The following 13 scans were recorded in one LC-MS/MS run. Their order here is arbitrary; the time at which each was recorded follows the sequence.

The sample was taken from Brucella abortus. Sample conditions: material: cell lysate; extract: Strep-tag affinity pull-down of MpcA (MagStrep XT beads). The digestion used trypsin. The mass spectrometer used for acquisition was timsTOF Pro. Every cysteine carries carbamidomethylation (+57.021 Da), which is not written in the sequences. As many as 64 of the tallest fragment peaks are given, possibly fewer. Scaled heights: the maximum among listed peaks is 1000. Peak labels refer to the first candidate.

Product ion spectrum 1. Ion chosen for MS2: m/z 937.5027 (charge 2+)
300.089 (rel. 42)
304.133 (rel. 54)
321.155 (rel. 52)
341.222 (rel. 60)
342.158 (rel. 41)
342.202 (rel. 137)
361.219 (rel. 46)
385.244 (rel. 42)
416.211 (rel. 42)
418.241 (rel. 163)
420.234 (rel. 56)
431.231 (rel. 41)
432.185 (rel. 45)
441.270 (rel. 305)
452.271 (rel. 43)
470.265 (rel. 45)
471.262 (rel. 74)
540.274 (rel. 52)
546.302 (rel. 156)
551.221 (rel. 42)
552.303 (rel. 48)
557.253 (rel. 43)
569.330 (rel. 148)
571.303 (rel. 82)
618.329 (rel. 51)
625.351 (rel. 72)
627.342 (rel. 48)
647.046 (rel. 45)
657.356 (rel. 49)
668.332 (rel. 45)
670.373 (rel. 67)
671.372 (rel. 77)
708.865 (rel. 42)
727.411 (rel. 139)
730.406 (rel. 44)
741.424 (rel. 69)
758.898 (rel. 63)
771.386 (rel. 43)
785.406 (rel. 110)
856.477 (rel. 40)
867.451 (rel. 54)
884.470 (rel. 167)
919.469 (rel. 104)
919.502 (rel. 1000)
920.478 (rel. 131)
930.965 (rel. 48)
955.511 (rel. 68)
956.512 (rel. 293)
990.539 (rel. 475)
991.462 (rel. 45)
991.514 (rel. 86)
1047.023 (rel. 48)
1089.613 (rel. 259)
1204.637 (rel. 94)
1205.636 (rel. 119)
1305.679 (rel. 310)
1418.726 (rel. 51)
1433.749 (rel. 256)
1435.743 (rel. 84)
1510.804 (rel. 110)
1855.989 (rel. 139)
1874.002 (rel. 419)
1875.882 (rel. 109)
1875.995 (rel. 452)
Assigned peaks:
| m/z | ion |
|---|---|
| 361.219 | y3 |
| 418.241 | y4 |
| 546.302 | y5 |
| 919.502 | y8 |
| 990.539 | y9 |
| 1089.613 | y10 |
| 1204.637 | y11 |
| 1305.679 | y12 |
| 1433.749 | y13 |
| 342.202 | b3 |
| 441.270 | b4 |
| 569.330 | b5 |
| 670.373 | b6 |
| 785.406 | b7 |
| 884.470 | b8 |
| 955.511 | b9 |
| 708.865 | y13-NH3²⁺ |
| 552.303 | b5-NH3 |
| 867.451 | b8-NH3 |
| 856.477 | a8 |
| 1874.002 | prec |
| 341.222 | int(LVQ) |
| 470.265 | int(ELVQ) |
| 1205.636 | y11+i |
Suggested sequence: VELVQTDVAPLYQGVSR, 0.99
Retention time: 39.5 min

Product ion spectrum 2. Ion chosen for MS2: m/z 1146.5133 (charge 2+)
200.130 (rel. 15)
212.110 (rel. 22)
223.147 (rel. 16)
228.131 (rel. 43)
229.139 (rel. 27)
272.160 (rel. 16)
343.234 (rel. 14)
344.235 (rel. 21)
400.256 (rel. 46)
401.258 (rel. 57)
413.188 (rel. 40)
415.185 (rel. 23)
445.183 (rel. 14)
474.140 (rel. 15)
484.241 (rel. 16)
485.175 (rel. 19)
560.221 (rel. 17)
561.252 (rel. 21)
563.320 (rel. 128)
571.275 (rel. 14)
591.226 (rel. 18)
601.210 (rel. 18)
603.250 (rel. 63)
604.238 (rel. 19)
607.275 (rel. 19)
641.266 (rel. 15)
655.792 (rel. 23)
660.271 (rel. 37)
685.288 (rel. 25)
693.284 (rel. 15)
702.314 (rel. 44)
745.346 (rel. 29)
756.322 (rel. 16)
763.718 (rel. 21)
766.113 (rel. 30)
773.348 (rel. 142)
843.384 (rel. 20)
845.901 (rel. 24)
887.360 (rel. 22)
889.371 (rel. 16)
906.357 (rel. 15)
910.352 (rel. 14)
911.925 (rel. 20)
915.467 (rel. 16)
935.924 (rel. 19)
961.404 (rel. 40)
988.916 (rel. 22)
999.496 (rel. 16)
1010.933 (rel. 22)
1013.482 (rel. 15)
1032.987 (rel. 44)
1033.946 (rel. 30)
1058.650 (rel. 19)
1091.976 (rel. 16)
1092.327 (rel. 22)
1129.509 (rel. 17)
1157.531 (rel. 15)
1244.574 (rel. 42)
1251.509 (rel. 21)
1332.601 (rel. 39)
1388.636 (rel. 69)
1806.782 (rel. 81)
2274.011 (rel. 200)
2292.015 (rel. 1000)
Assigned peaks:
| m/z | ion |
|---|---|
| 343.234 | y3 |
| 400.256 | y4 |
| 563.320 | y5 |
| 1157.531 | y10 |
| 1244.574 | y11 |
| 1388.636 | y13 |
| 228.131 | b2 |
| 603.250 | b5 |
| 702.314 | b6 |
| 773.348 | b7 |
| 961.404 | b9 |
| 685.288 | b6-NH3 |
| 756.322 | b7-NH3 |
| 887.360 | b8-NH3 |
| 2292.015 | prec |
| 415.185 | int(DEVA) |
Suggested sequence: LNMDEVAMGSSNETSYYGPVK, 0.99
Retention time: 37.0 min

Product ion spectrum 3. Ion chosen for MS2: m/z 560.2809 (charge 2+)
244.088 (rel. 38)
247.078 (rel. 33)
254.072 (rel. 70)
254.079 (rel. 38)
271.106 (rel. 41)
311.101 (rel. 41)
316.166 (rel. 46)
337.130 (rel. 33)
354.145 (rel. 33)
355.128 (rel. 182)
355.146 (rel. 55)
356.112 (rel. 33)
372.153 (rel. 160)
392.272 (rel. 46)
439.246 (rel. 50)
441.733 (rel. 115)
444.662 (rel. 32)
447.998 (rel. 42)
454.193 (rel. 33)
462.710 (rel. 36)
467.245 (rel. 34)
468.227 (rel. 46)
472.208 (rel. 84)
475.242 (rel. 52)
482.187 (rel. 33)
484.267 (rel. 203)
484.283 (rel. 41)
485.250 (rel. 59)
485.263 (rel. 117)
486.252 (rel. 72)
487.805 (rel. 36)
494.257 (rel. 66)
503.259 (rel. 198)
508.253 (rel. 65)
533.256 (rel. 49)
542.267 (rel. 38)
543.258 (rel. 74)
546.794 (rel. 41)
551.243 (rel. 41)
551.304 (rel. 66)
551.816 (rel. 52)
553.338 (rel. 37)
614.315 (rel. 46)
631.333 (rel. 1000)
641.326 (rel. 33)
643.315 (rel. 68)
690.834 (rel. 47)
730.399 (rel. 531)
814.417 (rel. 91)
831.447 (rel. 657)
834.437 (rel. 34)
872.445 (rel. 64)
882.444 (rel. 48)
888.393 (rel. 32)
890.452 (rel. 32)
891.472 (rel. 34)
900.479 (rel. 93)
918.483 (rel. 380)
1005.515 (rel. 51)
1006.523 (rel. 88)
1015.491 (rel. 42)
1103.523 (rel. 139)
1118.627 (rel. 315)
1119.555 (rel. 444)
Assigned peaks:
| m/z | ion |
|---|---|
| 484.267 | y4 |
| 631.333 | y5 |
| 316.166 | y5²⁺ |
| 730.399 | y6 |
| 831.447 | y7 |
| 918.483 | y8 |
| 1005.515 | y9 |
| 503.259 | y9²⁺ |
| 814.417 | y7-NH3 |
| 900.479 | y8-H2O |
| 494.257 | y9-H2O²⁺ |
| 271.106 | b3-H2O |
| 372.153 | b4-H2O |
| 472.208 | b5-NH3 |
| 1119.555 | prec |
| 485.250 | int(VFTH) |
Suggested sequence: NSSTVFTHAR, 0.99
Retention time: 12.1 min

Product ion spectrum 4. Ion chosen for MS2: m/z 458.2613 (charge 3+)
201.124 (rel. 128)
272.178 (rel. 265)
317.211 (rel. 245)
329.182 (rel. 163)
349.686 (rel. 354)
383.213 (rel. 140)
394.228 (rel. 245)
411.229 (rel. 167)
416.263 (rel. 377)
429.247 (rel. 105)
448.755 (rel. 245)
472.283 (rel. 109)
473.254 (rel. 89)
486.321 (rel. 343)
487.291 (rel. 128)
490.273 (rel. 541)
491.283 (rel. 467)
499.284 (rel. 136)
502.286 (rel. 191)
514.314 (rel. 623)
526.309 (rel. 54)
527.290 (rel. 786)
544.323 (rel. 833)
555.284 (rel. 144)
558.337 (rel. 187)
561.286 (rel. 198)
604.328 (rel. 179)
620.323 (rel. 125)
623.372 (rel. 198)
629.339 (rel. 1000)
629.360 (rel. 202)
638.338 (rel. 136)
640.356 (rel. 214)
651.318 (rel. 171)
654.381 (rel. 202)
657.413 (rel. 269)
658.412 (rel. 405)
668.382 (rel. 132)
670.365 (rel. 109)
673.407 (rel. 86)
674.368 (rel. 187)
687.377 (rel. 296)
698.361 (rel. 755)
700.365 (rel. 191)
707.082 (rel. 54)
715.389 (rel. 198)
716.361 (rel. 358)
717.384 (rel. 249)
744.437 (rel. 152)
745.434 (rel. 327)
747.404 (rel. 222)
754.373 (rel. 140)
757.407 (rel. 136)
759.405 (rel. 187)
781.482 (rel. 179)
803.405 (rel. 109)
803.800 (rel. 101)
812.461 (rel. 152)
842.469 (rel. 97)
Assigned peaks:
| m/z | ion |
|---|---|
| 416.263 | y3 |
| 544.323 | y4 |
| 657.413 | y5 |
| 744.437 | y6 |
| 514.314 | b4 |
| 629.339 | b5 |
| 716.361 | b6 |
| 526.309 | y4-H2O |
| 527.290 | y4-NH3 |
| 698.361 | b6-H2O |
| 349.686 | b6-H2O²⁺ |
| 486.321 | a4 |
| 329.182 | int(SLQ) |
Suggested sequence: RLPFDSLQQLR, 0.99
Retention time: 37.3 min

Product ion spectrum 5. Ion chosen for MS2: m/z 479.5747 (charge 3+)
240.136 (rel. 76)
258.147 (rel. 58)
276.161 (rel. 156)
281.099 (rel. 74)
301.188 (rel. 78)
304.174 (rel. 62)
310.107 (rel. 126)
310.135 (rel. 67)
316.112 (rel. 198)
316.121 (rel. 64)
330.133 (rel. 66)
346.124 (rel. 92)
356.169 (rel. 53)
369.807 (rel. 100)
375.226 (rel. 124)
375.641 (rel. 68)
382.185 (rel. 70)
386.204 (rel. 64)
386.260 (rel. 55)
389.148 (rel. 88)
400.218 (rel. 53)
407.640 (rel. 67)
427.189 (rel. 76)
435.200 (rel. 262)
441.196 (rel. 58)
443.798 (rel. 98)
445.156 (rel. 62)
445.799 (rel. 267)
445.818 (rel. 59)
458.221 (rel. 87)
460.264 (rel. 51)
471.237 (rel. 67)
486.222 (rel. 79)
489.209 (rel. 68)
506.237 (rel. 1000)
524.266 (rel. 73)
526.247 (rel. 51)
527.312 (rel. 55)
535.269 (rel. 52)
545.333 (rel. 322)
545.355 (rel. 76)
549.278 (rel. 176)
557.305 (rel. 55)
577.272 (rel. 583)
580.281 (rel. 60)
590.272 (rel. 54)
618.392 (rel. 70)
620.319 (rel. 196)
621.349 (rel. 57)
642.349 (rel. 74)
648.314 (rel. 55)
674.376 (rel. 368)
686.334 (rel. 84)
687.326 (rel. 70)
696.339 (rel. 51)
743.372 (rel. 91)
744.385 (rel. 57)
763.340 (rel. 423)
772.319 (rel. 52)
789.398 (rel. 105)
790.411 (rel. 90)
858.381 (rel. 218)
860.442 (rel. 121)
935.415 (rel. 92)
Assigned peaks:
| m/z | ion |
|---|---|
| 276.161 | y2 |
| 375.226 | y3 |
| 545.333 | y5 |
| 674.376 | y6 |
| 789.398 | y7 |
| 860.442 | y8 |
| 435.200 | b3 |
| 506.237 | b4 |
| 577.272 | b5 |
| 648.314 | b6 |
| 763.340 | b7 |
| 258.147 | y2-H2O |
| 386.204 | y7-H2O²⁺ |
| 489.209 | b4-NH3 |
| 549.278 | a5 |
| 620.319 | a6 |
Suggested sequence: RYDAAADEAVVEK, 0.99
Retention time: 16.5 min

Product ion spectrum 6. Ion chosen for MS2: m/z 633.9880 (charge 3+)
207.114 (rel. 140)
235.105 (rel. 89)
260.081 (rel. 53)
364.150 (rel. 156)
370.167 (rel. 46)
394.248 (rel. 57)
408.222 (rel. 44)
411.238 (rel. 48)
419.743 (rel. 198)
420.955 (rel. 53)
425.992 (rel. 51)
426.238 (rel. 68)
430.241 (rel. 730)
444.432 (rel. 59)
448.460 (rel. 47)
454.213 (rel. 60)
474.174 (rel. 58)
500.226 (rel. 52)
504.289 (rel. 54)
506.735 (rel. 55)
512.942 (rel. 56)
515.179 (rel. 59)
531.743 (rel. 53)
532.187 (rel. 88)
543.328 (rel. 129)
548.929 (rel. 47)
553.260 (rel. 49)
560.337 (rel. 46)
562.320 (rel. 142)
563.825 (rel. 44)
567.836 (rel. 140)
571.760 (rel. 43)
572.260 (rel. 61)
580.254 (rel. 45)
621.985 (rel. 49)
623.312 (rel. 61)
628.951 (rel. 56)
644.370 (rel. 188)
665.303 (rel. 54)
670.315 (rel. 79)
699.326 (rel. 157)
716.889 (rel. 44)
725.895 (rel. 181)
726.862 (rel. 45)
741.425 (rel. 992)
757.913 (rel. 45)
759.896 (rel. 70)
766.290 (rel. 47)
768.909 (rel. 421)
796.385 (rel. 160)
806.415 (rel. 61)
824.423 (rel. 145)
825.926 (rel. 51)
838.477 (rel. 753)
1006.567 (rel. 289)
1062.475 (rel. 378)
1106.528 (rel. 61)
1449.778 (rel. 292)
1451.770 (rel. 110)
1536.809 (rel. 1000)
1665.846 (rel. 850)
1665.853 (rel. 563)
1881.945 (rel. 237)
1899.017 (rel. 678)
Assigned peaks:
| m/z | ion |
|---|---|
| 430.241 | y4 |
| 543.328 | y5 |
| 644.370 | y6 |
| 741.425 | y7 |
| 838.477 | y8 |
| 419.743 | y8²⁺ |
| 1006.567 | y10 |
| 567.836 | y11²⁺ |
| 1449.778 | y14 |
| 1536.809 | y15 |
| 768.909 | y15²⁺ |
| 512.942 | y15³⁺ |
| 1665.846 | y16 |
| 235.105 | b2 |
| 364.150 | b3 |
| 766.290 | b7 |
| 1062.475 | b10 |
| 531.743 | b10²⁺ |
| 759.896 | y15-H2O²⁺ |
| 824.423 | y16-H2O²⁺ |
| 571.760 | b11-NH3²⁺ |
| 670.315 | b13-H2O²⁺ |
| 726.862 | b14-H2O²⁺ |
| 207.114 | a2 |
| 394.248 | int(KPAP) |
| 426.238 | int(EKPA) |
| 572.260 | b11-NH3²⁺+i |
Suggested sequence: SFESGEEKPAPPTIPGRT, 0.99
Retention time: 24.8 min

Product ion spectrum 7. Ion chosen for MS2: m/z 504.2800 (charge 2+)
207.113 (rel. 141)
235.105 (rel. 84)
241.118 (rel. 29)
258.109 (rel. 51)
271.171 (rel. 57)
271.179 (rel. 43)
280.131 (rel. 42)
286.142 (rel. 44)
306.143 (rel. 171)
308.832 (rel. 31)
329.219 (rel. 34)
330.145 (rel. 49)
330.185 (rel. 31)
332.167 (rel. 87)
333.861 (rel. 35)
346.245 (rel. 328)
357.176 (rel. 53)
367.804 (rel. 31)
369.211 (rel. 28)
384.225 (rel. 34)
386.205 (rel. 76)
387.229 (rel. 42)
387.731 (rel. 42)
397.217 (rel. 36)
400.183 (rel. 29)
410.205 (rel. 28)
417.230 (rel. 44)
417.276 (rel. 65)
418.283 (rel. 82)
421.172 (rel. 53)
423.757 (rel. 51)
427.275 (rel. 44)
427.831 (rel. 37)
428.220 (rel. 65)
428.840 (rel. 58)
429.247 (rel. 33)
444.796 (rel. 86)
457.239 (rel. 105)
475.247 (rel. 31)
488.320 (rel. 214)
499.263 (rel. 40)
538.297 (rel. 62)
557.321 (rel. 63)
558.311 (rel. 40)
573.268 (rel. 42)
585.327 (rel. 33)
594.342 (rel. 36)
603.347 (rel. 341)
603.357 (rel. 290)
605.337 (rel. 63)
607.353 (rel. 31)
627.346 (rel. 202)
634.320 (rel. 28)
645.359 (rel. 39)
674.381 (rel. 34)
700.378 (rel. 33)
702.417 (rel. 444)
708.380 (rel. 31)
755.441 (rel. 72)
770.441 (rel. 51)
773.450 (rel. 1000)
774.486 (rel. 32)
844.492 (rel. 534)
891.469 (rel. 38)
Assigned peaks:
| m/z | ion |
|---|---|
| 346.245 | y3 |
| 417.276 | y4 |
| 488.320 | y5 |
| 603.347 | y6 |
| 702.417 | y7 |
| 773.450 | y8 |
| 387.229 | y8²⁺ |
| 844.492 | y9 |
| 235.105 | b2 |
| 306.143 | b3 |
| 329.219 | y3-NH3 |
| 585.327 | y6-H2O |
| 755.441 | y8-H2O |
| 573.268 | b6-H2O |
| 207.113 | a2 |
| 258.109 | int(DAA) |
| 271.179 | int(AAK) |
| 286.142 | int(AVD) |
| 357.176 | int(AAVD) |
| 386.205 | int(DAAK) |
| 387.731 | y8²⁺+i |
Suggested sequence: YAAVDAAKAK, 0.99
Retention time: 10.5 min

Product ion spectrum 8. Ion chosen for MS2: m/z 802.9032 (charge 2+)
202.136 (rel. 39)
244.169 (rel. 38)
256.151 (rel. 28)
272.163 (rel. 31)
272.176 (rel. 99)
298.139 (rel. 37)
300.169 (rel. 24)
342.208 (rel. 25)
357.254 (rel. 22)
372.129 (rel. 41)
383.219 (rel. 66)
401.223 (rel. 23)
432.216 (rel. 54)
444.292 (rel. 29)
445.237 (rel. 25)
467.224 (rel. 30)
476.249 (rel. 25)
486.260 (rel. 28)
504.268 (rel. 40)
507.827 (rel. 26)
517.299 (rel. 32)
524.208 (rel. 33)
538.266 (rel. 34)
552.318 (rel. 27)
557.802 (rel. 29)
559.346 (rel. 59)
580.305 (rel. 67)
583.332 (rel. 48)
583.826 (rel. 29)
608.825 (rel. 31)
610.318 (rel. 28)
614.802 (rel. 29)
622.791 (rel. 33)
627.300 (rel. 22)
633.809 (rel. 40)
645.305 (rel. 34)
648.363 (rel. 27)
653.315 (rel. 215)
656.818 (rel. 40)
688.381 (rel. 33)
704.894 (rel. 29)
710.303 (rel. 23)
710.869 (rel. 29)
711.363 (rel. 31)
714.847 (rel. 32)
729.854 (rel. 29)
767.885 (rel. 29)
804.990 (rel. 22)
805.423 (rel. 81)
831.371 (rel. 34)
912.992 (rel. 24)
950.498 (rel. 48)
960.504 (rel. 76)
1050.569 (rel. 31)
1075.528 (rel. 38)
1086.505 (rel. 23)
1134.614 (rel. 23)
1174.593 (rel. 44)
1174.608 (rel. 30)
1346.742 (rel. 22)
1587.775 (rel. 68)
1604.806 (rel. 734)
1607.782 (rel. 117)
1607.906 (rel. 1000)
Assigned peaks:
| m/z | ion |
|---|---|
| 517.299 | y4 |
| 445.237 | y7²⁺ |
| 960.504 | y8 |
| 1075.528 | y9 |
| 538.266 | y9²⁺ |
| 1174.593 | y10 |
| 653.315 | y11²⁺ |
| 300.169 | b2 |
| 645.305 | b5 |
| 831.371 | b7 |
| 729.854 | b12²⁺ |
| 627.300 | b5-H2O |
| 656.818 | b11-NH3²⁺ |
| 272.176 | a2 |
| 1604.806 | prec |
Suggested sequence: WLMVDADKEQLEK, 0.99
Retention time: 33.1 min

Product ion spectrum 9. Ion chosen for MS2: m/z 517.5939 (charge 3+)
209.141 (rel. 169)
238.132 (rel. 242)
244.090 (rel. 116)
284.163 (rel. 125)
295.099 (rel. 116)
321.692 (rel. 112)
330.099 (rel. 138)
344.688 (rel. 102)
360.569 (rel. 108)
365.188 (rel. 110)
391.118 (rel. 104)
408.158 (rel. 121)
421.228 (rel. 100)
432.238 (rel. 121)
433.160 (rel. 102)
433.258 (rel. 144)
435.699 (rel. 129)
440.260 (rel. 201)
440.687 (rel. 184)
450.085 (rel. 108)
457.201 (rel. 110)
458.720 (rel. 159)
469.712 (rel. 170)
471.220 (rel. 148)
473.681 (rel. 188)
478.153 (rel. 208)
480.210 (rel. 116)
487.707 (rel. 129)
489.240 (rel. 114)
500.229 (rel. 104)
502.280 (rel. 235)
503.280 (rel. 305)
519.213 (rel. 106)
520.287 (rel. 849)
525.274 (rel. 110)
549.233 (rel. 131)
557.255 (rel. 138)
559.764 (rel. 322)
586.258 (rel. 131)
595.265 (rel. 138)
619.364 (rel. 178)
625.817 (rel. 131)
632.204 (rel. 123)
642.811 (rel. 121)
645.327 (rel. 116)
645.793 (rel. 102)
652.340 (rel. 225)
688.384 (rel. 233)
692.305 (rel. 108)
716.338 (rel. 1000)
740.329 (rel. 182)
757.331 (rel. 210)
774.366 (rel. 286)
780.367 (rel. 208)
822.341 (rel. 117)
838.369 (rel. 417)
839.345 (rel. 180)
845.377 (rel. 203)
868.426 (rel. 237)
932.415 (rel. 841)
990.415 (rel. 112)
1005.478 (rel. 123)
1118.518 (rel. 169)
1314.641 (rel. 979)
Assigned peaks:
| m/z | ion |
|---|---|
| 440.260 | y4 |
| 716.338 | y6 |
| 845.377 | y7 |
| 932.415 | y8 |
| 1118.518 | y10 |
| 559.764 | y10²⁺ |
| 1314.641 | y12 |
| 433.258 | b4 |
| 520.287 | b5 |
| 619.364 | b6 |
| 652.340 | y6-CH4SO |
| 502.280 | b5-H2O |
| 688.384 | b7-H2O |
| 344.688 | b7-H2O²⁺ |
| 209.141 | a2 |
| 284.163 | int(PVS) |
Suggested sequence: HVPVSVSEEM[Oxidation]VGHK, 0.99
Retention time: 15.1 min

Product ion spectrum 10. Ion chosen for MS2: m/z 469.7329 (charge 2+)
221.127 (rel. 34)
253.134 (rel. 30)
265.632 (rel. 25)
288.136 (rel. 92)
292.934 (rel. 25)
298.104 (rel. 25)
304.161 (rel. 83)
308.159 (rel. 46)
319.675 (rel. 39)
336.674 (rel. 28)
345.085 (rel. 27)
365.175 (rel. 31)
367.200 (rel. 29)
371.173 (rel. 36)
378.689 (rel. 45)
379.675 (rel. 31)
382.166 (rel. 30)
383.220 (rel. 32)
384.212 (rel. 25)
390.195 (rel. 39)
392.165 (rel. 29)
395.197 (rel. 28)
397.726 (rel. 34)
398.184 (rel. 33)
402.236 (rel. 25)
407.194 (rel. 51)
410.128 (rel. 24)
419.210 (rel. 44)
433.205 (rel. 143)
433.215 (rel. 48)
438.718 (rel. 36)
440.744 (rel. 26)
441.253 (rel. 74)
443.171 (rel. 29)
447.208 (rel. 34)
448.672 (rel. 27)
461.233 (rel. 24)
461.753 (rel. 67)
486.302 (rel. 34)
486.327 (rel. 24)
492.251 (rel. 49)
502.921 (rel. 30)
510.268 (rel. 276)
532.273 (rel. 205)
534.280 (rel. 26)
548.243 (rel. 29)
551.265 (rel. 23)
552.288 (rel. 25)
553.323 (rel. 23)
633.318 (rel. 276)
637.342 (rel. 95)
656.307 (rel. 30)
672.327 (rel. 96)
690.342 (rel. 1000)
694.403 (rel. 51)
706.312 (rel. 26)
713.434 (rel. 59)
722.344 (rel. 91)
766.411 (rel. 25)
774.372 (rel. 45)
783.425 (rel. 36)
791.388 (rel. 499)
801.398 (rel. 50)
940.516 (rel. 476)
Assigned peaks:
| m/z | ion |
|---|---|
| 304.161 | y2 |
| 433.205 | y3 |
| 532.273 | y4 |
| 633.318 | y5 |
| 690.342 | y6 |
| 791.388 | y7 |
| 407.194 | b4 |
| 308.159 | y5-H2O²⁺ |
| 672.327 | y6-H2O |
| 288.136 | b3-H2O |
| 221.127 | a2 |
Suggested sequence: FTGTVEER, 0.99
Retention time: 12.7 min

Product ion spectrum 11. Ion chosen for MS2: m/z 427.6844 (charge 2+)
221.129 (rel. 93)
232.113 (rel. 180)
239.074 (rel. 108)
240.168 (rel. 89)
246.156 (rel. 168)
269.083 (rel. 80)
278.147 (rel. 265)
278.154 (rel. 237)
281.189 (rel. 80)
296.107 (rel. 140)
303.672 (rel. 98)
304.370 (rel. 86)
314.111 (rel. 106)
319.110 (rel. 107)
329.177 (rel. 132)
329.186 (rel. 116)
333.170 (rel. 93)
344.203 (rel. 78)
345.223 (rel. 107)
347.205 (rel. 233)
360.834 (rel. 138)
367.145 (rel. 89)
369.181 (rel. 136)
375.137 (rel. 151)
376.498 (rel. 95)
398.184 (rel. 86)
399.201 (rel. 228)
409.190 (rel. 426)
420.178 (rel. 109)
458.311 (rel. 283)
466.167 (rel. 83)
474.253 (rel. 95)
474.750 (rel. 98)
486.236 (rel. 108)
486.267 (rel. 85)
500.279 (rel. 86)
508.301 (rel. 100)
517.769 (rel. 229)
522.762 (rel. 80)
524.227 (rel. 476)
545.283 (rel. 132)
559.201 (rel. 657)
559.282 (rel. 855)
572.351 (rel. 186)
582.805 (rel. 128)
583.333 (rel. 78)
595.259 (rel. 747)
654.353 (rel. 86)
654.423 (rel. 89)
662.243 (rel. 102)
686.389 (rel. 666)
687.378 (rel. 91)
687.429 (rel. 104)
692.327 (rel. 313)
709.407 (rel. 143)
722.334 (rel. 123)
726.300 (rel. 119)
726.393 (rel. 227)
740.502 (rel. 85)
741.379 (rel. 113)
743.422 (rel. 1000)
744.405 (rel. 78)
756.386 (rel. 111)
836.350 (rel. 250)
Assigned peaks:
| m/z | ion |
|---|---|
| 278.154 | y2 |
| 409.190 | y3 |
| 524.227 | y4 |
| 595.259 | y5 |
| 726.300 | y6 |
| 559.201 | b5-H2O |
| 232.113 | a2 |
Suggested sequence: QMADMMK, 0.99
Retention time: 16.8 min

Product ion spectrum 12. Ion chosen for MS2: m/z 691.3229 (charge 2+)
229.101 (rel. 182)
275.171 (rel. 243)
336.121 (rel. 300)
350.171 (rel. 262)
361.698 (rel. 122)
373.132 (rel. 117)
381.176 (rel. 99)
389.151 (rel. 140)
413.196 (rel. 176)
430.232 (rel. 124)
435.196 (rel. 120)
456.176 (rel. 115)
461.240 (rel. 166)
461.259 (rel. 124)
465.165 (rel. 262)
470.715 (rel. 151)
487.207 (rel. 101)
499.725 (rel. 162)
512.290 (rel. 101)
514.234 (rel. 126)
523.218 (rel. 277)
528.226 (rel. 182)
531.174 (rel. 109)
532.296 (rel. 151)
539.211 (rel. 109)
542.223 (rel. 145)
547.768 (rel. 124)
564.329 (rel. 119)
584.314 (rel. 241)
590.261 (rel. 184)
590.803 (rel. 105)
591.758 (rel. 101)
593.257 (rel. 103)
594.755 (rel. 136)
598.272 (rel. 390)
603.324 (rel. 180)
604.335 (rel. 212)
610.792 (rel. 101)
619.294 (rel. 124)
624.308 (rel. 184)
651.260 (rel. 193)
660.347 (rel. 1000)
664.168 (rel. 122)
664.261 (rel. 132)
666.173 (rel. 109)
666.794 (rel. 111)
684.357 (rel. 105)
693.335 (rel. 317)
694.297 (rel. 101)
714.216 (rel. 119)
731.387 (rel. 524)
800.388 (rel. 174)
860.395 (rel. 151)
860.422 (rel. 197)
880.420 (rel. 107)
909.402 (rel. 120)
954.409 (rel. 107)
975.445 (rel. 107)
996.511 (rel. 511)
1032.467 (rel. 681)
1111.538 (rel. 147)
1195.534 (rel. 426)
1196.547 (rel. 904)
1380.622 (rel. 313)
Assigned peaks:
| m/z | ion |
|---|---|
| 275.171 | y2 |
| 461.259 | y3 |
| 532.296 | y4 |
| 603.324 | y5 |
| 660.347 | y6 |
| 731.387 | y7 |
| 860.422 | y8 |
| 975.445 | y9 |
| 1032.467 | y10 |
| 1195.534 | y11 |
| 598.272 | y11²⁺ |
| 350.171 | b3 |
| 651.260 | b6 |
| 336.121 | int(YGD) |
Suggested sequence: SVYGDEAGAAWQK, 0.99
Retention time: 23.6 min

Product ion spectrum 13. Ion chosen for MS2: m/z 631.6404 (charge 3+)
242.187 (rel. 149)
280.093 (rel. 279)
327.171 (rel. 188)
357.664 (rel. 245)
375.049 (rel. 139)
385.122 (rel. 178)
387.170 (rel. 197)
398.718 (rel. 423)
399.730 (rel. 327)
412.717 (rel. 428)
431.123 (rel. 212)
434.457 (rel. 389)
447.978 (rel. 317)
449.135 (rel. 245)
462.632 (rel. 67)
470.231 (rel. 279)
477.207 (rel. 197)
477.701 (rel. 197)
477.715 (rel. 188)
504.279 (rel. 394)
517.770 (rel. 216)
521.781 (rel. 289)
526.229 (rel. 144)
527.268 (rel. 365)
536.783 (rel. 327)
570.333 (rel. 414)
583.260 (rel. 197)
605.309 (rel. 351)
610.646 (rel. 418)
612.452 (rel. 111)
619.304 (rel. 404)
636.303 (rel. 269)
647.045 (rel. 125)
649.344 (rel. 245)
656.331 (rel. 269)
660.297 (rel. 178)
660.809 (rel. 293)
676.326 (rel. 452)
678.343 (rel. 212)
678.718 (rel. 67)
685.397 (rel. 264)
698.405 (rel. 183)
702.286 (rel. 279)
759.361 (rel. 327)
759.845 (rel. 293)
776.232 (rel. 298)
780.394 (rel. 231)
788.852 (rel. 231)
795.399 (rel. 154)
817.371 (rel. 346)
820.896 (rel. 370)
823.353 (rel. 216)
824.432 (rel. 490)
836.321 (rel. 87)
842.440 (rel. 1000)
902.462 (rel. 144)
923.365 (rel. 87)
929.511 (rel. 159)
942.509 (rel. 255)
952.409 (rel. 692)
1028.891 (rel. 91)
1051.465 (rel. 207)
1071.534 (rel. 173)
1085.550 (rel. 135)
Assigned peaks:
| m/z | ion |
|---|---|
| 504.279 | y4 |
| 619.304 | y5 |
| 676.326 | y6 |
| 823.353 | y7 |
| 952.409 | y8 |
| 1051.465 | y9 |
| 242.187 | b2 |
| 570.333 | b5 |
| 842.440 | b8 |
| 759.845 | b14²⁺ |
| 759.361 | y7-CH4SO |
| 817.371 | y15-H2O²⁺ |
| 824.432 | b8-H2O |
| 412.717 | b8-H2O²⁺ |
| 527.268 | b10-NH3²⁺ |
| 449.135 | int(EM[Oxidation]GD) |
Suggested sequence: KLAQEQGSVEM[Oxidation]GDEISR, 0.99
Retention time: 15.6 min